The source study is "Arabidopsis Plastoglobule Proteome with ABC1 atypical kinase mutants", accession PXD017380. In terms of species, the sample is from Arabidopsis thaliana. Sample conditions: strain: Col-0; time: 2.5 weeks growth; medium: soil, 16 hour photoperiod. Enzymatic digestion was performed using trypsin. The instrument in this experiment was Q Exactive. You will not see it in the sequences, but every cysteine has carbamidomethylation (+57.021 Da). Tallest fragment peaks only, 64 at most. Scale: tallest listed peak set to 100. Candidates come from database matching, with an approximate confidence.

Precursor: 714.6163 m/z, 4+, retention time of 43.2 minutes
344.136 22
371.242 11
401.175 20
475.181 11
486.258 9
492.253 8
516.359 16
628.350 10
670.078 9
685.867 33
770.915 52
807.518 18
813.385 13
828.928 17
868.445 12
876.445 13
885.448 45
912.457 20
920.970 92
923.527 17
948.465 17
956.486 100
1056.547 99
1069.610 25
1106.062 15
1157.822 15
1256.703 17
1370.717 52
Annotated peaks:
516.359  y4
807.518  y6
1069.610  y8
628.350  y9 2+
1370.717  y10
685.867  y10 2+
770.915  y12 2+
885.448  y14 2+
920.970  y15 2+
956.486  y16 2+
1056.547  y18 2+
876.445  y14-H2O 2+
912.457  y15-NH3 2+
813.385  b8-H2O
Rank 1: GIDDIMVSLAANDGIDWFDYKKQLK
Confidence: 0.90
Modifications: none | Formula: C129H199N31O40S | Theoretical neutral mass: 2854.4211 Da | Precursor error: +5.2 ppm | Backbone bonds with an ion: 10 of 24 | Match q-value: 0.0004 | Precursor neutral mass: 2854.436 Da | Order not shown by the fragments: G1-V7, S8-L9, N12-D13, G14-I15, F18-D19, Y20-K21, K22-K25